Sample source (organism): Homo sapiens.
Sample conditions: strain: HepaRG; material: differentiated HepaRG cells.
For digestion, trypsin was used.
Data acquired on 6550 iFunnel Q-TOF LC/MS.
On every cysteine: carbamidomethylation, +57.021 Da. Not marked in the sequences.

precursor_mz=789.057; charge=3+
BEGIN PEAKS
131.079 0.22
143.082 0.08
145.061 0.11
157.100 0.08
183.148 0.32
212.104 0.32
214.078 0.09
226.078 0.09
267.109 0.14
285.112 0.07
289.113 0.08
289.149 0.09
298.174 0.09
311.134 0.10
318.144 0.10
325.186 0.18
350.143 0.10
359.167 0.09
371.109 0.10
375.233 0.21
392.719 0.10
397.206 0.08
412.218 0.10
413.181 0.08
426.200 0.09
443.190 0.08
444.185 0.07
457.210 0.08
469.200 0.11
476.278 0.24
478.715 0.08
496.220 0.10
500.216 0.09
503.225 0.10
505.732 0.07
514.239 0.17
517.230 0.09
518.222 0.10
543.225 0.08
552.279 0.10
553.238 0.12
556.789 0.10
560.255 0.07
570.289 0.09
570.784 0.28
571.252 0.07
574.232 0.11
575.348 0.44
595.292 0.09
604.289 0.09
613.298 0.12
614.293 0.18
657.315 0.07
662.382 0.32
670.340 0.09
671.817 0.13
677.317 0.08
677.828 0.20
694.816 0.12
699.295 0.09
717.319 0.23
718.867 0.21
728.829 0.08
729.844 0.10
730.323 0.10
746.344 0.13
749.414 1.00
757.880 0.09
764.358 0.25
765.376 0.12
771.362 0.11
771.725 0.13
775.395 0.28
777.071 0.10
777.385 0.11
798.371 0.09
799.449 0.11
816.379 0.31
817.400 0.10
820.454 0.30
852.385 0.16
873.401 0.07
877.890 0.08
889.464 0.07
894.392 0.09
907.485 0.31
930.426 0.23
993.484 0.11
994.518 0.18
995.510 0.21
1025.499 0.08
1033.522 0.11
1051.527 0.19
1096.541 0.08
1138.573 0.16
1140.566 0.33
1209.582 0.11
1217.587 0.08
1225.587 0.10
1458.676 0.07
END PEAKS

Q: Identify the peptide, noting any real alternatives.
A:
1. ASASGSGAQVGGPISSGSSASSVTVTR (0.99)

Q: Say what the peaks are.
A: 375.233 = y3, 476.278 = y4, 575.348 = y5, 662.382 = y6, 749.414 = y7, 820.454 = y8, 907.485 = y9, 994.518 = y10, 1051.527 = y11, 1138.573 = y12, 1225.587 = y13, 613.298 = y13++, 775.395 = y17++, 765.376 = y26+++, 518.222 = b7, 717.319 = b9, 816.379 = b10, 873.401 = b11, 930.426 = b12, 1140.566 = b14, 1458.676 = b18, 889.464 = y9-H2O, 1033.522 = y11-H2O, 604.289 = y13-H2O++, 212.104 = b3-H2O, 443.190 = b6-H2O, 500.216 = b7-H2O, 571.252 = b8-H2O, 699.295 = b9-H2O, 798.371 = b10-H2O, 1209.582 = b15-H2O, 145.061 = internal-SG, 289.113 = internal-SGSG, 298.174 = internal-PIS, 325.186 = internal-GGPI